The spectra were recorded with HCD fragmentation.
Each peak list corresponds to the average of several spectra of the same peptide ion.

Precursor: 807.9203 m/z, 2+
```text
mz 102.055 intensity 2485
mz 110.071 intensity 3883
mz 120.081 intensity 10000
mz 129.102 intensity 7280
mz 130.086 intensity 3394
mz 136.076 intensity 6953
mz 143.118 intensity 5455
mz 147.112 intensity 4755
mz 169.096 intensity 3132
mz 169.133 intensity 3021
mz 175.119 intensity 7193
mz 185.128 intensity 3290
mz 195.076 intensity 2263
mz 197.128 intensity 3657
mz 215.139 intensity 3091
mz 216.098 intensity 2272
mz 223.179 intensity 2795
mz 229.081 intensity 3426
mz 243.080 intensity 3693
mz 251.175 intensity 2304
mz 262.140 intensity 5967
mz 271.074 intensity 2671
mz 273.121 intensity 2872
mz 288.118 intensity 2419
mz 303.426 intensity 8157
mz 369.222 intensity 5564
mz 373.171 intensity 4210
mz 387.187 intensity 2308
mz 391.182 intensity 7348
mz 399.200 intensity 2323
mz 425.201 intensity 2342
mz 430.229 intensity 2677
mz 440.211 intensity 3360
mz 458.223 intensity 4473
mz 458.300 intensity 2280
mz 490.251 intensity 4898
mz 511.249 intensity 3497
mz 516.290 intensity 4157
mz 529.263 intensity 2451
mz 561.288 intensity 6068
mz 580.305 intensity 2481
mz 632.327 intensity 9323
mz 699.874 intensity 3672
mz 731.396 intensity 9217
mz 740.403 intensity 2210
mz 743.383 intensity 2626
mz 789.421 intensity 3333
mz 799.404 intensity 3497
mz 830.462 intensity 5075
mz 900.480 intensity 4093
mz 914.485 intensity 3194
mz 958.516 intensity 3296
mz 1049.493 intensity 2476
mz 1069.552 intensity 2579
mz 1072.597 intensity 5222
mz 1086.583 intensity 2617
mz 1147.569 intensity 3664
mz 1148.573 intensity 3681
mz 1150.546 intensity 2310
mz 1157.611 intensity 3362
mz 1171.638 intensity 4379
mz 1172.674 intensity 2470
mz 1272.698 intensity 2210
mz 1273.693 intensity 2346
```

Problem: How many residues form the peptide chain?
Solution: 16 residues long.

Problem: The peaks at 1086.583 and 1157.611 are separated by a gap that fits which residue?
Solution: The separation is 71.028, consistent with alanine (A) at residue mass 71.037.

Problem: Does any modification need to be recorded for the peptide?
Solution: Yes, it carries carboxymethylation on K16.

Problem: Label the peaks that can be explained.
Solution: 262.140 y2 +GK(+58.01); 391.182 y3 +E; 490.251 y4 +V; 561.288 y5 +A; 632.327 y6 +A; 731.396 y7 +V; 830.462 y8 +V; 958.516 y9 +Q; 1086.583 y10 +Q; 1157.611 y11 +A; 387.187 b4; 458.223 b5 +A; 529.263 b6 +A; 373.171 y3-H2O; 1069.552 y10-NH3; 440.211 b5-H2O; 511.249 b6-H2O; 143.118 a2; 430.229 a5; 799.404 prec-NH3++; 288.118 int TDA; 399.200 int AAQQ; 102.055 imm. E

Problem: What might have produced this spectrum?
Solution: GLTDAAQQVVAAVEGK(+58.01), probability 0.99

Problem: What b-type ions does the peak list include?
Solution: b4, b5 and b6.

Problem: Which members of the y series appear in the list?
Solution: y2, y3, y4, y5, y6, y7, y8, y9, y10 and y11.

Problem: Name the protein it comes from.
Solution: Succinate--CoA ligase [ADP-forming] subunit beta (sucC, P0A836), residues 373 to 388.